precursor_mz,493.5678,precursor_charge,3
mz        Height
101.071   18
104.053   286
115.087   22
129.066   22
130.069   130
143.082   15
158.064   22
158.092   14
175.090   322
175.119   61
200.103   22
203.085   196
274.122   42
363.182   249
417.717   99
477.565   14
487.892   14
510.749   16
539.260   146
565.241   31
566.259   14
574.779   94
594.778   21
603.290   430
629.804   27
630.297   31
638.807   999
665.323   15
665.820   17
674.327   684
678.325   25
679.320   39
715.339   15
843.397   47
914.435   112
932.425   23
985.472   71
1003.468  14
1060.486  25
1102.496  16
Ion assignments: 175.119 [y1 +R], 363.182 [y3 +GM], 565.241 [y5 +SD], 678.325 [y6 +I], 417.717 [y7 2+ +R], 510.749 [y9 2+ +AD], 539.260 [y10 2+ +G], 574.779 [y11 2+ +A], 603.290 [y12 2+ +G], 638.807 [y13 2+ +A], 674.327 [y14 2+ +A], 203.085 [b2 +MA], 274.122 [b3 +A], 158.092 [y1-NH3], 932.425 [y8-NH3], 1003.468 [y9-NH3], 1060.486 [y10-NH3], 566.259 [y11-NH3 2+], 594.778 [y12-NH3 2+], 629.804 [y13-H2O 2+], 630.297 [y13-NH3 2+], 665.323 [y14-H2O 2+], 665.820 [y14-NH3 2+], 175.090 [a2], 487.892 [prec-NH3 3+], 101.071 [int AG-CO], 115.087 [int AA-CO], 129.066 [int AG], 143.082 [int AA], 200.103 [int AAG], 104.053 [M immonium]
Call: MAAGAGADRISDGMR
Estimated confidence: 99%
Formula: C57H99N21O21S2
Cleavages seen: 11 of 14
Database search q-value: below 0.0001
Source protein: Large ribosomal subunit protein uL16 (rpl10e, Q6LXR0)
Protein positions: 99-113
Order not shown by the fragments: A7-D8, S11-D12, G13-M14

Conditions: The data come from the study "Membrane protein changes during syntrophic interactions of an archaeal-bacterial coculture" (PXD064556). Species listed for the study: Nitratidesulfovibrio vulgaris str. Hildenborough and Methanococcus maripaludis S2. The digest was prepared with trypsin. For these measurements the instrument was Orbitrap Exploris 480 and fragmentation was done by HCD.